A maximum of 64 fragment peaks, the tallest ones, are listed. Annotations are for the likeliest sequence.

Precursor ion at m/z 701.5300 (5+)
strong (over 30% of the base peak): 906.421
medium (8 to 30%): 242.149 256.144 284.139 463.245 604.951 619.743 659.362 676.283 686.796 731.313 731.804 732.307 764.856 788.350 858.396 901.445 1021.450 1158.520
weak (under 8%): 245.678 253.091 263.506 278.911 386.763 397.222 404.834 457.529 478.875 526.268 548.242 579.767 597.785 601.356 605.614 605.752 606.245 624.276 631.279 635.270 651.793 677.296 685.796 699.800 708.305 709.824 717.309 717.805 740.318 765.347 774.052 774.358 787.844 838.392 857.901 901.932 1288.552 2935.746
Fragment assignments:
m/z 463.245: y3 +C[+57.0215]RK
m/z 659.362: y5 +PV
m/z 906.421: y7 +SC[+57.0215]
m/z 1021.450: y8 +D
m/z 1158.520: y9 +H
m/z 579.767: y9^2+
m/z 708.305: y11^2+ +EQ
m/z 764.856: y12^2+ +L
m/z 857.901: y13^2+ +W
m/z 242.149: b2 +QL
m/z 740.318: b12^2+
m/z 635.270: y10-17^2+
m/z 699.800: y11-17^2+
m/z 651.793: b11-17^2+
m/z 731.313: b12-18^2+
m/z 731.804: b12-17^2+
m/z 787.844: b13-18^2+
m/z 788.350: b13-17^2+
m/z 253.091: HD internal
m/z 256.144: PW-28 internal
m/z 284.139: PW internal
m/z 397.222: PWL internal
m/z 526.268: PWLE internal
m/z 732.307: b12-17^2+ isotope
m/z 858.396: y13^2+ isotope
Peptide candidates: {"QLPC[+57.0215]NHLFHDGC[+57.0215]IVPWLEQHDSC[+57.0215]PVC[+57.0215]RK with an M+1 precursor": "strong"}
Bond coverage: 10 of 27
Residues whose order the peaks leave open: Q1-L2, P3-C12, I13-P15, E18-Q19, S22-C23, P24-V25, C26-K28

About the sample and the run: Organism: Homo sapiens. Proteolysis: trypsin. Peptide fragmentation: HCD.